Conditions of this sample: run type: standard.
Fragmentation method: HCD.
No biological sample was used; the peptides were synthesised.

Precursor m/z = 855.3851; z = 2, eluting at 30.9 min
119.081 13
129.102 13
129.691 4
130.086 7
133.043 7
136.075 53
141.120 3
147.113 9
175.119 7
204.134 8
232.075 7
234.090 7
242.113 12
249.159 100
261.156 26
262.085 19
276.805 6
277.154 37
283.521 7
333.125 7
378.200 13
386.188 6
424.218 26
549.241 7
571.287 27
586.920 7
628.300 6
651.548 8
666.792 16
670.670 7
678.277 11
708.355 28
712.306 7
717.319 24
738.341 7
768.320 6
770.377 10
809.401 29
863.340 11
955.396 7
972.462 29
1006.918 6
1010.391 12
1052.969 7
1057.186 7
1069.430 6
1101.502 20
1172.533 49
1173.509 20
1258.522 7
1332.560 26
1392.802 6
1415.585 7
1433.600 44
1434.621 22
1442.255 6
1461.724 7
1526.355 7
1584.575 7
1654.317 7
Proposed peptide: YITC(cam)AEYTHFYGGK (confidence 0.99)
Calculated mass: 1708.7555 Da
Precursor mass error: +0.1 ppm
Bond coverage: 12 of 13
Observed mass: 1708.756 Da
Ions assigned:
249.159	a2
136.075	imm(Y)
1172.533	y10
1433.600	y12
277.154	b2
972.462	y8
809.401	y7
708.355	y6
571.287	y5
424.218	y4
1332.560	y11
261.156	y3
717.319	y12^2+
1101.502	y9
262.085	internal TC(cam)
666.792	y11^2+
378.200	b3
129.102	y1-18
147.113	y1
204.134	y2
133.043	imm(C(cam))
130.086	y1-17
1415.585	y12-18
333.125	internal TC(cam)A
549.241	internal YTHF
234.090	internal TC(cam)-28
232.075	internal C(cam)A